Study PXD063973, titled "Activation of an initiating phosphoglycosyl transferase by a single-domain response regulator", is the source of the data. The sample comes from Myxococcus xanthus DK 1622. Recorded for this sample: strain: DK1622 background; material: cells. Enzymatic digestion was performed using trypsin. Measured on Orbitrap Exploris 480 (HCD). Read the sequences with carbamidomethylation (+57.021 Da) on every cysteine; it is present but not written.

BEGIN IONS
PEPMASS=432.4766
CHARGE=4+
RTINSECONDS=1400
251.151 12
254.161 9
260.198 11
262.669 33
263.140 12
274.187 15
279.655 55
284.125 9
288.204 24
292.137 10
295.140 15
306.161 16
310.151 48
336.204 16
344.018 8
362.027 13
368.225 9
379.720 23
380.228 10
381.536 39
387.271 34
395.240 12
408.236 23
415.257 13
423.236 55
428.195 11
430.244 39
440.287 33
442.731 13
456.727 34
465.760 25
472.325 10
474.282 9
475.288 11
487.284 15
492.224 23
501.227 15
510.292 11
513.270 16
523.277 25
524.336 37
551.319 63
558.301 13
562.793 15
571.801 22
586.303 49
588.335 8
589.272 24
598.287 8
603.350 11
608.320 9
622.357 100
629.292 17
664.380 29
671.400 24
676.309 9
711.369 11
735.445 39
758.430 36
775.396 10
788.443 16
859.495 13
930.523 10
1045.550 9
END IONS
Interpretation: RPPGFYGHLLPGEMR (confidence 0.90)
Chemical formula: C79H119N23O19S
Matched intensity: 13%
Bonds covered: 8 of 14
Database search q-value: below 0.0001
Protein: Oxidoreductase, short chain dehydrogenase/reductase family (MXAN_1171, Q1DD42)
Measured neutral mass: 1725.877 Da
Order not shown by the fragments: R1-P2, P3-G4, F5-G7, G12-E13, M14-R15
Matched peaks: 254.161 -> b2; 295.140 -> y5²⁺; 306.161 -> y2; 408.236 -> b4; 456.727 -> b8²⁺; 492.224 -> y4; 513.270 -> b9²⁺; 589.272 -> y5; 711.369 -> b13²⁺; 775.396 -> b7